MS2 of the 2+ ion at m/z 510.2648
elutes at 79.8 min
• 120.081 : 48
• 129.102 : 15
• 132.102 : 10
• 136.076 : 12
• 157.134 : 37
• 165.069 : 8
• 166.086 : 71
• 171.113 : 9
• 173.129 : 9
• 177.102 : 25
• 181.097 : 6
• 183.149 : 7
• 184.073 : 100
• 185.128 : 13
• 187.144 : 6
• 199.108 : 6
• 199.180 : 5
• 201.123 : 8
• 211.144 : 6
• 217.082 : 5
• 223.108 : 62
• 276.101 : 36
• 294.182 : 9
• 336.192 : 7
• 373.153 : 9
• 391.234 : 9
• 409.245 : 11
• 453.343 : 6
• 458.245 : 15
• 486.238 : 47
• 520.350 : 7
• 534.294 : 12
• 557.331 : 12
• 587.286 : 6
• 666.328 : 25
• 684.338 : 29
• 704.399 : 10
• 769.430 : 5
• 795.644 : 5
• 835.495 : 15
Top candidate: M[+15.9949]QPIPTIGF
How sure: very strong, 99%
Modified residues: oxidation on M1; Monoisotopic mass: 1018.5158 Da; Taxon: Homo sapiens; Precursor neutral mass: 1018.515 Da; Stretches of unproven order: M1-Q2, P5-T6
Annotation:
120.08  F immonium
166.09  y1
171.11  int(IG)
181.10  int(PT-18)
183.15  int(PI-28)
199.11  int(PT)
211.14  int(PI)
223.11  y2
276.10  b2
336.19  y3
373.15  b3
409.25  int(PIPT)
458.25  a4
486.24  b4
534.29  y5
666.33  b6-18
684.34  b6

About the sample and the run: Taxonomy: Homo sapiens. Sample conditions: extract: HLA-I bound peptides (immunoprecipitation). No protease step here; the peptides were measured undigested. Fragmentation was carried out by HCD, with Orbitrap Fusion Lumos as the instrument.